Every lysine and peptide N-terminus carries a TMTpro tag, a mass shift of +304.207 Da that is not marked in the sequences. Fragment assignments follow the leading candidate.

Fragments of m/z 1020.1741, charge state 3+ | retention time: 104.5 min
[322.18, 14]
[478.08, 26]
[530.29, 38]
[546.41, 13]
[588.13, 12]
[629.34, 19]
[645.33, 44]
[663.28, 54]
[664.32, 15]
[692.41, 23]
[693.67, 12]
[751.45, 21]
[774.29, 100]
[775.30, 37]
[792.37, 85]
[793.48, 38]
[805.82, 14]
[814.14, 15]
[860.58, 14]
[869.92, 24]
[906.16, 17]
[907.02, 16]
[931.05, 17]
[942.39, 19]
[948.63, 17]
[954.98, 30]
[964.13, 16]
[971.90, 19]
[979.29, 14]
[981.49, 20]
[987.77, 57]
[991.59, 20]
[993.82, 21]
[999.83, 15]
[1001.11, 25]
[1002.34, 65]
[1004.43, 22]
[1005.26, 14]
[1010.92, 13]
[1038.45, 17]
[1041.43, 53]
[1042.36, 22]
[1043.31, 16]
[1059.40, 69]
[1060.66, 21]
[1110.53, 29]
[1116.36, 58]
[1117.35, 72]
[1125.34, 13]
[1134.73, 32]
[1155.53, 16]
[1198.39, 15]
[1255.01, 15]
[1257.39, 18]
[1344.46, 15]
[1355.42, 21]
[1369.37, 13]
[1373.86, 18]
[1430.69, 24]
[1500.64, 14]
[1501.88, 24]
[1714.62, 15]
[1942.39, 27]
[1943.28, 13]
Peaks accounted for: 322.18: y(2); 478.08: y(4); 663.28: y(6); 792.37: y(7); 1059.40: y(10); 530.29: y(10)^2+; 1116.36: y(11); 1430.69: y(13); 1714.62: y(16); 546.41: b(2); 645.33: b(3); 774.29: b(4); 942.39: b(6); 1041.43: b(7); 629.34: b(9)^2+; 1344.46: b(10); 1500.64: b(12); 971.90: b(15)^2+; 1369.37: b(24)^2+; 588.13: y(5)-H2O; 805.82: b(13)-H2O^2+; 991.59: b(16)-H2O^2+; 1198.39: b(20)^2+ or y(23)-H2O^2+; 1257.39: b(9) or y(24)^2+; 664.32: y(6) 13C; 775.30: b(4) 13C; 793.48: y(7) 13C; 1042.36: b(7) 13C
Potential peptides:
  LQVEPAVDTSGVQC[+47.9847]YGPGIEGQGVFR [good]
Cleavages seen: 15 of 25
From protein: Filamin-A (FLNA, P21333)
Protein positions: 1247-1272
Measured neutral mass: 3057.500 Da

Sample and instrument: This sample is of Homo sapiens origin. Anti-FLAG M2 immunoprecipitation from THP-1 lysates, on-bead LysC/trypsin digestion, TMTpro 16-plex labelling, high-pH reversed-phase fractionation into superfractions; nanoAcquity UPLC, 50 cm EasySpray column, Orbitrap Fusion Lumos SPS-MS3. Recorded for this sample: strain: THP-1; material: cells, anti-FLAG immunoprecipitate; treatment: anti-FLAG pull-down; mixed bait: parental, FLAG-KANSL2, FLAG-KANSL3, FLAG-KAT8. Digestion: trypsin. These are CID spectra acquired on Orbitrap Fusion Lumos. Fragments were measured at unit resolution, so match them within 0.5 m/z.